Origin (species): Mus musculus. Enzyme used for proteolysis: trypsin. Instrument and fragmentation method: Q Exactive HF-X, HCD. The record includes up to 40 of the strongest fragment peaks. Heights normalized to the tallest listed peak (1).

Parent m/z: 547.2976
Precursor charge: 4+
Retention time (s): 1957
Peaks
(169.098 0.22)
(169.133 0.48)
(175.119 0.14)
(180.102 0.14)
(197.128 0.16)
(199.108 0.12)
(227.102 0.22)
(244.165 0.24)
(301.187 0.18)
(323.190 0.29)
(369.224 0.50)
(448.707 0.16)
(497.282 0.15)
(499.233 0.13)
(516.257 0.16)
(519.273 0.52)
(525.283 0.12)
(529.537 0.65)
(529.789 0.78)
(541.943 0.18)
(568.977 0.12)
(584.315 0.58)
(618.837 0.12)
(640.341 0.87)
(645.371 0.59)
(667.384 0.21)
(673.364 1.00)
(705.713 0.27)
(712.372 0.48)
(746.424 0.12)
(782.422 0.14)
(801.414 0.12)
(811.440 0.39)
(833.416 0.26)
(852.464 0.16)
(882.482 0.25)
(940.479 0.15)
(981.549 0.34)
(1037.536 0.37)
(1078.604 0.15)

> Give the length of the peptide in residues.
A total of 20 residues.

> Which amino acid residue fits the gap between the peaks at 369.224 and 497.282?
The peaks are 128.058 apart, matching glutamine (Q) with residue mass 128.059.

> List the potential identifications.
1. APVSQPRVDAKPEVQSQPPR - almost certain, 99%

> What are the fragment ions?
b2 at 169.098, PV-CO internal at 169.133, y1 at 175.119, PV internal at 197.128, PE-CO internal at 199.108, PE internal at 227.102, y3 at 369.224, y4 at 497.282, y9(2+) at 519.273, y19(4+) at 529.537, y19(4+) M+1 at 529.789, y5 at 584.315, y11(2+) at 618.837, y17(3+) at 640.341, PRVDAK internal at 667.384, y18(3+) at 673.364, y19(3+) at 705.713, y6 at 712.372, y7 at 811.440, y15(2+) at 852.464, y8 at 940.479, y9 at 1037.536